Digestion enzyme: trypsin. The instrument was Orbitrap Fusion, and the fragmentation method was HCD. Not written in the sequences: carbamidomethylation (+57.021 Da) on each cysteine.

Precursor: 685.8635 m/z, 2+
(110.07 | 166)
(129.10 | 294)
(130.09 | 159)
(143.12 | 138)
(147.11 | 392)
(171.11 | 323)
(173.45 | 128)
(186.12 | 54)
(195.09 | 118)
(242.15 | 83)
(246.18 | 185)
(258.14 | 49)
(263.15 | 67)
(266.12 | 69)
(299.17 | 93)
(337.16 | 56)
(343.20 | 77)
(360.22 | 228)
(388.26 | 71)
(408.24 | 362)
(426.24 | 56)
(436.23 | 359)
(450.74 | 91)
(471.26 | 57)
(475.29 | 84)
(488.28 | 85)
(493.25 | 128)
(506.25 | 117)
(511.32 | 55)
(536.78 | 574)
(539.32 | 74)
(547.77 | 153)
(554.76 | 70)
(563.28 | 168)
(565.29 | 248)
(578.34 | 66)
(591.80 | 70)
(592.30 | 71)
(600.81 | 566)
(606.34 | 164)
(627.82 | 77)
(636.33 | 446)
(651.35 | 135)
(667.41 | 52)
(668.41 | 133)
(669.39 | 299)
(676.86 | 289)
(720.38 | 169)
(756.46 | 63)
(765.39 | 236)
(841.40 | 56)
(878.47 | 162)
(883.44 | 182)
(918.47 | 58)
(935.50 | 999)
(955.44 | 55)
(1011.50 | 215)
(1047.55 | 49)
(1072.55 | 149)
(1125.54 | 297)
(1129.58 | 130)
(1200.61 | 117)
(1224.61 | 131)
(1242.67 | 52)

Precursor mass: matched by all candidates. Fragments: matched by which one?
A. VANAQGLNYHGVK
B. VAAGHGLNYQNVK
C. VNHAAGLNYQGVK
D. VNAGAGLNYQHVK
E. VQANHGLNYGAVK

B, that is, VAAGHGLNYQNVK.

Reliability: secure, 99%
Ions assigned: {"y8": 935.50, "y9^2": 536.78, "y11^2": 600.81, "y12^2": 636.33, "y1": 147.11, "a5": 408.24, "b5": 436.23, "b2": 171.11, "b11": 1125.54, "y1-18": 129.10, "precursor-18^2": 676.86, "y10^2": 565.29, "y6": 765.39, "y3": 360.22, "b10": 1011.50, "y2": 246.18, "b9": 883.44, "b8": 720.38, "b11^2": 563.28, "imm. H": 110.07, "b7": 606.34, "y7": 878.47, "y1-17": 130.09, "y9": 1072.55, "a2": 143.12, "y5": 651.35, "b12": 1224.61, "y10": 1129.58, "b6": 493.25, "int(GH)": 195.09, "y11": 1200.61, "b10^2": 506.25, "b4": 299.17, "y4": 488.28, "b3": 242.15, "y12-17^2": 627.82, "y3-17": 343.20, "y11-17^2": 592.30, "b11-17^2": 554.76, "int(AGH)": 266.12, "a7": 578.34, "y8-17": 918.47, "y4-17": 471.26, "int(AAGH)": 337.16}